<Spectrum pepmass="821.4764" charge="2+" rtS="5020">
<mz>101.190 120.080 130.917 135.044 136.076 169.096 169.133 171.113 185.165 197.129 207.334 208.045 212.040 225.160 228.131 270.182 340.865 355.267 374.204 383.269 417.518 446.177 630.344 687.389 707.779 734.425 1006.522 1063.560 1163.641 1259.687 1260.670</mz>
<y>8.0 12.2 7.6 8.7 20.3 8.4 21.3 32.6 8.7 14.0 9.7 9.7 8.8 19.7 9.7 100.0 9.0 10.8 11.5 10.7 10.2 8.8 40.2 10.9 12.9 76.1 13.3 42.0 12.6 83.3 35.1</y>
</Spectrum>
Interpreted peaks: y7 at 734.425, y11 at 1006.522, y12 at 1063.560, y14 at 1259.687, y14++ at 630.344, b2 at 171.113, b3 at 270.182, b4 at 383.269, a4 at 355.267, AP internal at 169.096, PV-CO internal at 169.133, PV internal at 197.129
Suggested sequence: GLVLPVGGGSAPGPLQSK[Label:13C(6)15N(2)]
Conf.: high, 90%
Modifications: a heavy SILAC label on K18
Calculated monoisotopic mass: 1640.9341 Da
Precursor mass error: +2.5 ppm
Explained intensity: 66%
Backbone bonds with an ion: 6 of 17
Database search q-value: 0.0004
From protein: Mediator of RNA polymerase II transcription subunit 25 (MED25, Q71SY5)
Position in protein: 225-242
Protein's organism: Homo sapiens
Measured neutral mass: 1640.938 Da
Order not shown by the fragments: G1-L2, P5-V6, G8-A11, P12-K18

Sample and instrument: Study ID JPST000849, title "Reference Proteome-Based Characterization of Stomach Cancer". The sample was prepared from Homo sapiens. Sample conditions: strain: SNU-1; material: cells; health: stomach cancer; fraction: fraction 7. The digest was prepared with trypsin. Data were collected with HCD fragmentation on Q Exactive.